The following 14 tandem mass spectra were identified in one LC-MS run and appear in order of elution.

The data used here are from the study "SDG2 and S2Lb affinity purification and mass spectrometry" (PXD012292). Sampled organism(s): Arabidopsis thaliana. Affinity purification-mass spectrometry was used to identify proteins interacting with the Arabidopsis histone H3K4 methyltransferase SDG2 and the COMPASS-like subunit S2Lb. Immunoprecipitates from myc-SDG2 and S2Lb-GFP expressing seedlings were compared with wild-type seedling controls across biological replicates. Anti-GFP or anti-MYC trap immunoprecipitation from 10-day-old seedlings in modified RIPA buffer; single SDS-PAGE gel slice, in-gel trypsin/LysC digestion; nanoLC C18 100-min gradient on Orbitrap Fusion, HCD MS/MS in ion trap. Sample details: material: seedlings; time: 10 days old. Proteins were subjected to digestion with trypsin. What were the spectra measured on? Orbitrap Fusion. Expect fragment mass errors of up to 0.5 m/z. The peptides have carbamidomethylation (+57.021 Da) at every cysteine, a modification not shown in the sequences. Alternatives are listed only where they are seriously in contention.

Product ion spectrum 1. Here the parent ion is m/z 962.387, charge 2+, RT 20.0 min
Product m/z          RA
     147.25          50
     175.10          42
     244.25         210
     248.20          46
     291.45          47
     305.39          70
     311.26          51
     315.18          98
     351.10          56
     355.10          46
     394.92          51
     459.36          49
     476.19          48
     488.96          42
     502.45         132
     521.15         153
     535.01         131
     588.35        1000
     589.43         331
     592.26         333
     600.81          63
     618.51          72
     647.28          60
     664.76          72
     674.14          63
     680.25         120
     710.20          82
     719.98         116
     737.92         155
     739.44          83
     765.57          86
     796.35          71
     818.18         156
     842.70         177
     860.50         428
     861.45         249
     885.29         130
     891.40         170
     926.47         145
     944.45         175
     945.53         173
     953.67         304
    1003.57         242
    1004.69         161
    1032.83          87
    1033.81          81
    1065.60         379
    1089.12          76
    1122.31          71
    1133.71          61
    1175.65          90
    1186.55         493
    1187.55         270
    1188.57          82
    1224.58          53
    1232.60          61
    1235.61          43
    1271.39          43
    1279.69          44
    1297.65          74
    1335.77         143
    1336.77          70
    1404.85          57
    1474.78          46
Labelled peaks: y1 +K 147.25 | y2 +P 244.25 | y3 +A 315.18 | y6 +CAT 647.28 | y11 1186.55 | y14 +AGC 1474.78 | b5 521.15 | y12-H2O++ 664.76 | a2 175.10 | a7 710.20 | y14++ or b7 737.92 | y15++ or b8-NH3 818.18 | precursor-H2O++ 953.67 | y11 isotope 1187.55
Match: SDSCAGCPNQEACATAPK 0.99
Bond coverage: 7 of 17
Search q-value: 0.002
Order taken from the database: S1-C4, G6-C7, P8-A12, C13-T15

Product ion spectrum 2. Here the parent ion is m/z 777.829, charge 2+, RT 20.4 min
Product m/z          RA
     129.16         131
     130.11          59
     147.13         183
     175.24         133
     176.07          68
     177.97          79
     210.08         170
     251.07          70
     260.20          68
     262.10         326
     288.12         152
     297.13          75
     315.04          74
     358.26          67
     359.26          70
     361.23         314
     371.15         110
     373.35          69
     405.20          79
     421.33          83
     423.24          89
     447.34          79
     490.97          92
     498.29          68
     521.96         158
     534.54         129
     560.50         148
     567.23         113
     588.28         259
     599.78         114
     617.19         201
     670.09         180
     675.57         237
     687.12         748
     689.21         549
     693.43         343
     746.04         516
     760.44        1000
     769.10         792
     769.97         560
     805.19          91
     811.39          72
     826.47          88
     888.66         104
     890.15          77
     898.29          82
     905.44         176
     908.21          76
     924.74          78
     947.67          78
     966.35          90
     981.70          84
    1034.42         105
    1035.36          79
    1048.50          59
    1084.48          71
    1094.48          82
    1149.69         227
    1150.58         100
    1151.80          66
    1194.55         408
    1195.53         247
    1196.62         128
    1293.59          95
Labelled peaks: y1 +K 147.13 | y2 +L 260.20 | y3 +Y 423.24 | y4 +H 560.50 | y7 +QCG 905.44 | y8 +E 1034.42 | y9 +C 1194.55 | y10 +V 1293.59 | b2 +M(ox)N 262.10 | b3 +V 361.23 | y1-H2O 129.16 | y3-H2O 405.20 | precursor-H2O++ 769.10 | y8 isotope 1035.36 | y9 isotope 1195.53
Match: M(ox)NVCEQCGHYLK 0.99
Bond coverage: 8 of 11
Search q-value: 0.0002
Order taken from the database: M1-N2, Q6-G8

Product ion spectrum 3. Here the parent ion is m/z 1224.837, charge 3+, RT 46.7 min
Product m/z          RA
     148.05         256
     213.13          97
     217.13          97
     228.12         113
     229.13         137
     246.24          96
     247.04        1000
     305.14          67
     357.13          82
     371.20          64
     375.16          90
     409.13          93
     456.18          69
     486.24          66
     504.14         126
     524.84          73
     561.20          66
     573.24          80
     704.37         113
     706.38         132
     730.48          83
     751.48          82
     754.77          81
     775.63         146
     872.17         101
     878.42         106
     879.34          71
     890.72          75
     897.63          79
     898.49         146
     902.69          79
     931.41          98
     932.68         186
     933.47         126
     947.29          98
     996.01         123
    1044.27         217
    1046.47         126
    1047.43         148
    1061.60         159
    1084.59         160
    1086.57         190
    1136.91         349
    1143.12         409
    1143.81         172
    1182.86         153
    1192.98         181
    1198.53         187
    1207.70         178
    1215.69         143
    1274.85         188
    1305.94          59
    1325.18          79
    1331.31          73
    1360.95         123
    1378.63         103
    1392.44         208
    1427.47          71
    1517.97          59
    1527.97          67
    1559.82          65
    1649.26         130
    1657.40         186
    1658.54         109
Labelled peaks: y1 +E 148.05 | y2 +V 247.04 | b3 +SAS 246.24 | b4 +E 375.16 | b7 +SED 706.38 | b9 +GD 878.42 | b14 1378.63 | b18++ 890.72 | b22++ 1084.59 | b24++ +VE 1198.53 | b28++ 1427.47 | b32++ 1657.40 | y4-H2O 456.18 | b3-H2O 228.12 | b4-H2O 357.13 | b6-H2O 573.24 | b10-H2O or y17++ 947.29 | y19-H2O++ or b11-H2O 1046.47 | b9 isotope 879.34
Match: SASESEDGDSVEANNASEDGDTVEDKNTSEENIVE 0.90
Bond coverage: 12 of 34
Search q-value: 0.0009
Order taken from the database: S1-S3, S5-D7, G8-D9, S10-N14, N15-E18, D19-T22, V23-E24, D25-T28, S29-N32

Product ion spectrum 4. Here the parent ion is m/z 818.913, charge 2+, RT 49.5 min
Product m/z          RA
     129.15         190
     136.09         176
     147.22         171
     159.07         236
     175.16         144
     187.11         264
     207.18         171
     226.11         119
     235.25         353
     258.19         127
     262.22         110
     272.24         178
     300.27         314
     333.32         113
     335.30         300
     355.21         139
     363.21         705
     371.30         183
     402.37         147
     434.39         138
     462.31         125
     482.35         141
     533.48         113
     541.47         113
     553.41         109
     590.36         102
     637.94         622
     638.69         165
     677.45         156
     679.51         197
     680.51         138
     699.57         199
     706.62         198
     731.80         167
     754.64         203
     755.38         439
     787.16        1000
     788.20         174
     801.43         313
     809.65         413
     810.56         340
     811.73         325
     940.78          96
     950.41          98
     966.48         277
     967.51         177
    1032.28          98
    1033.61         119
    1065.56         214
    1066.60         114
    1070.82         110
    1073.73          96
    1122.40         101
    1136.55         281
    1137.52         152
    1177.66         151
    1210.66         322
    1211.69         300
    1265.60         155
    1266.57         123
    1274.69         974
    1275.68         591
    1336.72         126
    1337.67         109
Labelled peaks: y1 +K 147.22 | y2 +W 333.32 | y3 +T 434.39 | y10 1177.66 | y11 +P 1274.69 | y11++ 637.94 | y12++ +H 706.62 | y13++ +P 755.38 | b2 +GA 129.15 | b3 +P 226.11 | b4 +H 363.21 | a4 335.30 | precursor-H2O++ 809.65 | immonium W 159.07 | y11 isotope 1275.68
Match: GAPHPPSLLM(ox)ADTWK 0.95
Bond coverage: 7 of 14
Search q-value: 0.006
Order taken from the database: G1-A2, P6-D12

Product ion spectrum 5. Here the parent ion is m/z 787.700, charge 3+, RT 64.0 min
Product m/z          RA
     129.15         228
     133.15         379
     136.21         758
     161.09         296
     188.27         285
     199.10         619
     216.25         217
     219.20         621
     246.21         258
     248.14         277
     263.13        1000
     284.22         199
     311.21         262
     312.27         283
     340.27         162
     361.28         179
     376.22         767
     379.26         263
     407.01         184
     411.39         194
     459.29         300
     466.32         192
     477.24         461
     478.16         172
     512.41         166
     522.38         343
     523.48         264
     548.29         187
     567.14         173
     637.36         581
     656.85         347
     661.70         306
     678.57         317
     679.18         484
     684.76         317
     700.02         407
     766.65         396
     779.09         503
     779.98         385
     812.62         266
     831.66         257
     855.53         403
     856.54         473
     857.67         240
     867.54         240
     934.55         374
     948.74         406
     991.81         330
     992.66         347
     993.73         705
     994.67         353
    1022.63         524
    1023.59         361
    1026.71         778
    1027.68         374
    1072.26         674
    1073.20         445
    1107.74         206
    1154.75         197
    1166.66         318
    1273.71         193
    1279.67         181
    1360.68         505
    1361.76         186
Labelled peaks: y2 +LS 219.20 | y3 +C 379.26 | y4 +S 466.32 | y17++ 993.73 | y19++ +DL 1107.74 | b2 +M(ox)D 263.13 | b3 +L 376.22 | b4 +T 477.24 | b5 +A 548.29 | b14++ 831.66 | b16++ +AY 948.74 | b17+++ +S 661.70 | b18++ +C 1072.26 | y3-H2O 361.28 | immonium Y 136.21 | b4 isotope 478.16
Match: M(ox)DLTAEELKEEKDLAYSCLS 0.90
Bond coverage: 9 of 19
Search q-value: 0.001
Order taken from the database: E6-L14, A15-Y16, L19-S20

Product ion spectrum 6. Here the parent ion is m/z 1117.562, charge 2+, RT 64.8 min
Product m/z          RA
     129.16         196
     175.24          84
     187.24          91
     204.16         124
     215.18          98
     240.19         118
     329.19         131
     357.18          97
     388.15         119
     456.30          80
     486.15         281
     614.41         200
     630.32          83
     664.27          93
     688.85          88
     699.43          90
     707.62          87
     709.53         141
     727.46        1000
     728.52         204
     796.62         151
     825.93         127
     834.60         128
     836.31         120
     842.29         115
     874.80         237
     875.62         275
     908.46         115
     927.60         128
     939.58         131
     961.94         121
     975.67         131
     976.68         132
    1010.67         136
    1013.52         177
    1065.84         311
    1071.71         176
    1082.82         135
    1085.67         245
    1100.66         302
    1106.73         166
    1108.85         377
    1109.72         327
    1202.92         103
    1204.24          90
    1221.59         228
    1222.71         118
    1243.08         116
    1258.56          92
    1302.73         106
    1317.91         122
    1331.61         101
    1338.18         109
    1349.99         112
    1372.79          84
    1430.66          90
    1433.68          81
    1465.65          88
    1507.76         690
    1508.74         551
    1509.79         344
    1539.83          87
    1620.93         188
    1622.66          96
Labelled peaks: y1 +R 175.24 | y8 908.46 | y13 1507.76 | y14 +L 1620.93 | y18++ 1010.67 | b2 +TI 215.18 | b4 +AA 357.18 | b5 +E 486.15 | b6 +K 614.41 | b7 +L 727.46 | b9 +PD 939.58 | b7-H2O 709.53 | a2 187.24 | a4 329.19 | a7 699.43 | a8 796.62 | precursor-H2O++ 1108.85 | b7 isotope 728.52 | y13 isotope 1508.74
Match: TIAAEKLPDLNCTTIESAMR 0.90
Bond coverage: 8 of 19
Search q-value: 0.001
Order taken from the database: T1-I2, P8-D9, L10-C12, T13-M19

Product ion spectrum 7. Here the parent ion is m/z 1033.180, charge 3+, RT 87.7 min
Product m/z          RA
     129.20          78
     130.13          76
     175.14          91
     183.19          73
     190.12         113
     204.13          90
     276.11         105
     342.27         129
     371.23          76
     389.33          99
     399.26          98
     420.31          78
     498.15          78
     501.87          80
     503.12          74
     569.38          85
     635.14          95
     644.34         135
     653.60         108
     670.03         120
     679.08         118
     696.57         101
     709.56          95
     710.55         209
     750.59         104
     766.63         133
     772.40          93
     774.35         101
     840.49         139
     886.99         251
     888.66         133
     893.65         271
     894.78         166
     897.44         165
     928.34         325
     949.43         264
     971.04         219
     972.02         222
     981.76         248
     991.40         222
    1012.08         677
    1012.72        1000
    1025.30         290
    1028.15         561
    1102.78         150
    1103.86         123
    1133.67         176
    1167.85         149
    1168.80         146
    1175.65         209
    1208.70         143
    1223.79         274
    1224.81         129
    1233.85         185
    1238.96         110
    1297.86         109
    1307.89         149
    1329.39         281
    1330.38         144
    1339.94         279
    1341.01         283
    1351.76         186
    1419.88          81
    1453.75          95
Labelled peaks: y1 +R 175.14 | y2 +T 276.11 | y3 +I 389.33 | y10 1175.65 | y11++ +Y 670.03 | y12 +D 1453.75 | y14++ +IL 840.49 | y15++ +L 897.44 | y23++ 1339.94 | b1 +(ac)-M(ox) 190.12 | b3 +ET 420.31 | b11++ 653.60 | b13++ +LI 766.63 | y3-H2O 371.23 | y23+++ or b7 893.65
Match: (ac)-M(ox)ETPTM(ox)KPDTVLILDYGSQYTHLITR 0.99
Bond coverage: 11 of 25
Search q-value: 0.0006
Order taken from the database: E2-T3, P4-V11, G17-L23

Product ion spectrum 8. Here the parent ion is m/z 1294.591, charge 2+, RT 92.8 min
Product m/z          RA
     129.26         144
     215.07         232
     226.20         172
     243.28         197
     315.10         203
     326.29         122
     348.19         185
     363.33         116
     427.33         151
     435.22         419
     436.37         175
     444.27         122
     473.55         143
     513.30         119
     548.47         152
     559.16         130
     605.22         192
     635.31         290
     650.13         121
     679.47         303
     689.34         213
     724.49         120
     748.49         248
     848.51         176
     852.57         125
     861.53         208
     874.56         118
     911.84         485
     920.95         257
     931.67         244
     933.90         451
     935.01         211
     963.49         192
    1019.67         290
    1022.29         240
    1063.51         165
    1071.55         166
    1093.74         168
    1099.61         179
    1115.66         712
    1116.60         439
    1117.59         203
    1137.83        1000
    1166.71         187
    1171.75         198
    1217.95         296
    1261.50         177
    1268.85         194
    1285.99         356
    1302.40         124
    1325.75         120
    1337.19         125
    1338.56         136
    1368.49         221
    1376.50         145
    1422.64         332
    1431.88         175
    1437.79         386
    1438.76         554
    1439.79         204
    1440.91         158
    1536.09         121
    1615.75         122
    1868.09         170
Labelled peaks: y4 348.19 | y5 +S 435.22 | y6 +I 548.47 | y7 +S 635.31 | y8 +L 748.49 | y9 +I 861.53 | y11 +GT 1019.67 | y12 +F 1166.71 | y16 1615.75 | y22++ 1137.83 | b3 +GPC 315.10 | b13 1422.64 | y3-H2O 243.28 | precursor-H2O++ 1285.99
Match: GPCPNCGTENTSFFGTILSISSGGK 0.90
Bond coverage: 10 of 24
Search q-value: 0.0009
Order taken from the database: G1-C3, P4-E9, N10-F13, G15-T16, S22-K25

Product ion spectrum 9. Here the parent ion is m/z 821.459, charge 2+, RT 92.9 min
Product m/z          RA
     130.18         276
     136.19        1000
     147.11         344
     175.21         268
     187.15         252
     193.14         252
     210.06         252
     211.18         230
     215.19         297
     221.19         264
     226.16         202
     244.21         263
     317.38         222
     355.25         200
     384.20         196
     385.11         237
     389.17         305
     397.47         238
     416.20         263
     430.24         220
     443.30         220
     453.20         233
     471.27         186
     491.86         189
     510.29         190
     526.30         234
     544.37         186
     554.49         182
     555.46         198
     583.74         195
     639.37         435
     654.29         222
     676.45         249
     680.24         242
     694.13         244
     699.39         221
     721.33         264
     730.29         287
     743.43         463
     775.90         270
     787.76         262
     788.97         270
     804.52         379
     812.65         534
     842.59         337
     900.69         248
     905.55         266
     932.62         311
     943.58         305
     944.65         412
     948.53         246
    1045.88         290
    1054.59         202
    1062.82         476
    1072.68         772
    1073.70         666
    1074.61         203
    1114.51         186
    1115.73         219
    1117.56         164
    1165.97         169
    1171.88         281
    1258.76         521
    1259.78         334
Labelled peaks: y1 +K 147.11 | y4 +VGL 416.20 | y7 +TLL 743.43 | y8 +V 842.59 | y9 +T 943.58 | y10 +E 1072.68 | y12 +SV 1258.76 | b2 +GY 221.19 | b3 +Y 384.20 | b4 +S 471.27 | b6 +VE 699.39 | y1-NH3 130.18 | b4-H2O 453.20 | a2 193.14 | precursor-H2O++ 812.65 | immonium Y 136.19 | y10 isotope 1073.70 | y12 isotope 1259.78
Match: GYYSVETVTLLVGLK 0.95
Bond coverage: 9 of 14
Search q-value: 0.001
Order taken from the database: G1-Y2, T9-L11, V12-L14

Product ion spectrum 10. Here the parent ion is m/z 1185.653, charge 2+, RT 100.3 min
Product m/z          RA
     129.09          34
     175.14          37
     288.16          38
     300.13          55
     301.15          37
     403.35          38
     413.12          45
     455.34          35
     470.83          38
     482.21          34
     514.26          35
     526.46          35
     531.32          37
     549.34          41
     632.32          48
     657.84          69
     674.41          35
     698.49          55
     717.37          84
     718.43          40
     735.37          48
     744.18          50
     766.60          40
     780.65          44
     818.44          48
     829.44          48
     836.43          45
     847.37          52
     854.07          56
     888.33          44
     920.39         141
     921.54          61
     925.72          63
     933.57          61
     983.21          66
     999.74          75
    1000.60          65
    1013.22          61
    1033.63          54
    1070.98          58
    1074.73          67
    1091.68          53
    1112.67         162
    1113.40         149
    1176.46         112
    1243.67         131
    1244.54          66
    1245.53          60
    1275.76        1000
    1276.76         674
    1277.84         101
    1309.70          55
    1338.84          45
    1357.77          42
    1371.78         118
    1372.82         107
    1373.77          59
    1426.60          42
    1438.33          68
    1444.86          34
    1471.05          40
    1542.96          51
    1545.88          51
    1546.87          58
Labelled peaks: y6 717.37 | y8 +TD 933.57 | y12 1371.78 | y13 +V 1471.05 | b3 +AID 300.13 | b4 +I 413.12 | b5 +L 526.46 | b7 +TA 698.49 | b8 +M 829.44 | b10 +AV 999.74 | b21++ 1112.67 | y1-H2O 129.09 | precursor-H2O++ 1176.46 | y6 isotope 718.43 | y12 isotope 1372.82
Match: AIDILTAMAVPVELTDRDSLVK 0.90
Bond coverage: 10 of 21
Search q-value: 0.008
Order taken from the database: A1-D3, T6-A7, P11-L14, T15-D16, R17-V21

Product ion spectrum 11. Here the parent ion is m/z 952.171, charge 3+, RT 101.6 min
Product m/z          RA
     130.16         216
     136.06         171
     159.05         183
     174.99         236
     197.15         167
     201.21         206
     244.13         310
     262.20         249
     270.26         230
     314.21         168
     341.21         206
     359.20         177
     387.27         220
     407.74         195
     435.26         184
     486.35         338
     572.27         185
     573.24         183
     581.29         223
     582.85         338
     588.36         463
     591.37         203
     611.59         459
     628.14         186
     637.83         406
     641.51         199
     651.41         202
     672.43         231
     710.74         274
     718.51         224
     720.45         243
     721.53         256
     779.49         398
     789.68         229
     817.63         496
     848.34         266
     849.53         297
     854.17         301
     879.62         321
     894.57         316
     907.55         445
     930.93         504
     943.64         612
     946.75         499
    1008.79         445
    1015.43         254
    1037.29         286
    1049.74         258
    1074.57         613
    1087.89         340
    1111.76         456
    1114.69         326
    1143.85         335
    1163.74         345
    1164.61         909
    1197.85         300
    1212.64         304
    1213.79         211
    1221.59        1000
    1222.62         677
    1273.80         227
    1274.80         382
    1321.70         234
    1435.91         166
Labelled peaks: y2 +PK 244.13 | y5 +PSC 588.36 | y7 +FN 849.53 | y10 +PFA 1164.61 | y10++ 582.85 | y11 +G 1221.59 | y11++ 611.59 | y15++ 848.34 | b4 387.27 | b5 +V 486.35 | b12 1273.80 | b15++ +FNV 817.63 | b17++ +GP 894.57 | y1-NH3 130.16 | b3-H2O 270.26 | immonium Y 136.06 | y11 isotope 1222.62
Match: STVVVNKLVYGLFNVGPFAFNPSCPK 0.90
Bond coverage: 10 of 25
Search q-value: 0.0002
Order taken from the database: S1-V4, N6-G11, F13-V15, F18-A19, F20-N21, P22-C24, P25-K26

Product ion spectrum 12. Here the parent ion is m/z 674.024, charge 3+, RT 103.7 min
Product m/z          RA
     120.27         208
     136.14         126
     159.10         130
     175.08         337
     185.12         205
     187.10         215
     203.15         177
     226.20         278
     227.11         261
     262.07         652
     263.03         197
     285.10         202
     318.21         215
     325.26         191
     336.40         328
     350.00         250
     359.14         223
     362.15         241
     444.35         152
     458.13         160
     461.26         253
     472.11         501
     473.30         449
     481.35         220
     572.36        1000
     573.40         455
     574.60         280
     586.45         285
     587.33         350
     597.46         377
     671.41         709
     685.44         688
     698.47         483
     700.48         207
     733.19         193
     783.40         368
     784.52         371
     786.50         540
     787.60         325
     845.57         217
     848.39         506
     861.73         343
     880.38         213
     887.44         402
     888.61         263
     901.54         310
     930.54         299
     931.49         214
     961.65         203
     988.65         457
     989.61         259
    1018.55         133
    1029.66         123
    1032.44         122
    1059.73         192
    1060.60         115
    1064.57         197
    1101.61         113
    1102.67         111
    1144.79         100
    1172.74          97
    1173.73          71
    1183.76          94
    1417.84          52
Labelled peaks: y1 +R 175.08 | y4 +NAL 473.30 | y5 +V 572.36 | y6 +I 685.44 | y7 +T 786.50 | y8 +T 887.44 | y8++ 444.35 | y9 +T 988.65 | y10 +A 1059.73 | y11 +I 1172.74 | y11++ 587.33 | y16++ 880.38 | b2 +TC 262.07 | b3 +P 359.14 | b7 848.39 | b8++ +I 481.35 | b9 +A 1032.44 | y13-NH3 1417.84 | y5 isotope 573.40 | y7 isotope 787.60 | y8 isotope 888.61 | y9 isotope 989.61 | y10 isotope 1060.60 | y11 isotope 1173.73
Match: TCPQVFDIATTTIVNALR 0.99
Bond coverage: 11 of 17
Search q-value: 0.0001
Order taken from the database: T1-C2, Q4-D7, N15-L17

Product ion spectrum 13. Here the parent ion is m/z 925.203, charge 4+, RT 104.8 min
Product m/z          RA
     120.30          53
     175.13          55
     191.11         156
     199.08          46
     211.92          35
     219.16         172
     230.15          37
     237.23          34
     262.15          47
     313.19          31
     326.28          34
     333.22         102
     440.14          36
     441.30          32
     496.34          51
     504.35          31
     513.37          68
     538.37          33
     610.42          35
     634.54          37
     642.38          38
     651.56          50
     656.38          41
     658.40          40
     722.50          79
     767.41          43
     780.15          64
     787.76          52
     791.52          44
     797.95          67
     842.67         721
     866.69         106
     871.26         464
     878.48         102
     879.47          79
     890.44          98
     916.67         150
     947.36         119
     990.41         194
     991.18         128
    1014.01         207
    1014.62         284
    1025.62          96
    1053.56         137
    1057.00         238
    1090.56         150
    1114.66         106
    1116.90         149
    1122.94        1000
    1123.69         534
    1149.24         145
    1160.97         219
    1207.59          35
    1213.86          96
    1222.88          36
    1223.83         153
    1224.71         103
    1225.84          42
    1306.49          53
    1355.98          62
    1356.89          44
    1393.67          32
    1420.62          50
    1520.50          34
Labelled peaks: y1 +R 175.13 | y4 +SNK 504.35 | y5 +F 651.56 | y5++ 326.28 | y6 +A 722.50 | y8 +GV 878.48 | y9 +F 1025.62 | y17++ 1014.62 | y19++ +VT 1114.66 | y21++ +SM 1223.83 | y23++ +TY 1355.98 | y24+++ +E 947.36 | y25+++ +E 990.41 | y26++ +A 1520.50 | y26+++ 1014.01 | y28+++ +TQ 1090.56 | y29+++ +P 1122.94 | y30+++ +N 1160.97 | b2 +AF 219.16 | b3 +N 333.22 | b16++ 871.26 | b6-NH3 642.38 | b21-H2O++ 1207.59 | a2 191.11 | y27+++ or y18-NH3++ 1057.00 | immonium F 120.30
Match: AFNPTQAEETYSMVTANRFWSQIFGVAFSNKR 0.98
Bond coverage: 17 of 31
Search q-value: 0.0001
Order taken from the database: A1-F2, T5-Q6, T10-Y11, S12-M13, V14-T15, N17-I23, G25-V26, S29-K31

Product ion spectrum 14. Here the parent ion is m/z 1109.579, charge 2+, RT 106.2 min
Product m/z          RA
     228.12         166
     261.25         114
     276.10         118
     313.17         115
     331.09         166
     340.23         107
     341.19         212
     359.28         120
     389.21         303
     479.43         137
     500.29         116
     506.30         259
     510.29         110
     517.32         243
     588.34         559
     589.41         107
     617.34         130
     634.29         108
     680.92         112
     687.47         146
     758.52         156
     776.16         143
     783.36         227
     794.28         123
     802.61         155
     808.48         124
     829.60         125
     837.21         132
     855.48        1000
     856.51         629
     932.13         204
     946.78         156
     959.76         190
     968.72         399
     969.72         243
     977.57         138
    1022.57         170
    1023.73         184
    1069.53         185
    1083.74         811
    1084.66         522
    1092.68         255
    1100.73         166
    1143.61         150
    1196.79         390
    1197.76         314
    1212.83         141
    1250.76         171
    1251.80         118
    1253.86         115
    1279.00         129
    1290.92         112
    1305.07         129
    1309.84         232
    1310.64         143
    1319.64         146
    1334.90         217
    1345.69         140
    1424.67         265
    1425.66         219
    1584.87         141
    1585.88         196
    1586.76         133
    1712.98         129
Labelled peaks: y2 +EK 276.10 | y3 +L 389.21 | y4 +Q 517.32 | y5 +A 588.34 | y6 +V 687.47 | y7 +A 758.52 | y8 +P 855.48 | y9 +L 968.72 | y10 +D 1083.74 | y11 +L 1196.79 | y12 +L 1309.84 | y13 +D 1424.67 | y14 +C 1584.87 | y15 +Q 1712.98 | b4 359.28 | b5 +F 506.30 | b6 +Q 634.29 | b7 +C 794.28 | b9 +DL 1022.57 | b11 +LD 1250.76 | y4-NH3 500.29 | b3-H2O 228.12 | b4-H2O 341.19 | b6-NH3 617.34 | b12-H2O 1345.69 | a4 331.09 | precursor-H2O++ 1100.73 | y5 isotope 589.41 | y8 isotope 856.51 | y9 isotope 969.72 | y10 isotope 1084.66 | y11 isotope 1197.76 | b11 isotope 1251.80 | y13 isotope 1425.66
Match: ASSIFQCDLLDLPAVAQLEK 0.99
Bond coverage: 15 of 19
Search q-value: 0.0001
Order taken from the database: A1-I4, E19-K20